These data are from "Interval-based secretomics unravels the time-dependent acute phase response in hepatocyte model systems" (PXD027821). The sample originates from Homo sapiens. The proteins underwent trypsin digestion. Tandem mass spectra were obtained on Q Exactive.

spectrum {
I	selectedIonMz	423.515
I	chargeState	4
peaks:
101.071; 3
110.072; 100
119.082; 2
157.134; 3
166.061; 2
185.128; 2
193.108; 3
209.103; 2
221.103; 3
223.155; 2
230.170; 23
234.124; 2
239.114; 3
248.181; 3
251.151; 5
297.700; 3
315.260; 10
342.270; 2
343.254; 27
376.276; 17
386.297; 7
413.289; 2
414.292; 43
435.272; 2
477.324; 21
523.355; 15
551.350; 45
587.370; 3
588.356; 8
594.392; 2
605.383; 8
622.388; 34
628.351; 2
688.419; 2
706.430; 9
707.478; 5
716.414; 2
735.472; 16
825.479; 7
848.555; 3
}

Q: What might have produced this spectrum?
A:
1. (tmt)-LAHALLHTQTK(tmt), 99%

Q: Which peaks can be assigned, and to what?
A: 376.276 is y1, 477.324 is y2, 605.383 is y3, 706.430 is y4, 343.254 is b1, 414.292 is b2, 551.350 is b3, 622.388 is b4, 735.472 is b5, 848.555 is b6, 587.370 is y3-H2O, 588.356 is y3-NH3, 688.419 is y4-H2O, 825.479 is y5-H2O, 315.260 is a1, 386.297 is a2, 523.355 is a3, 594.392 is a4, 707.478 is a5, 157.134 is AL-CO internal, 185.128 is AL internal, 209.103 is AH internal, 221.103 is HT-H2O internal, 223.155 is LH-CO internal, 239.114 is HT internal, 251.151 is LH internal, 435.272 is HALL internal, 101.071 is imm(Q), 110.072 is imm(H), 230.170 is cleaved tag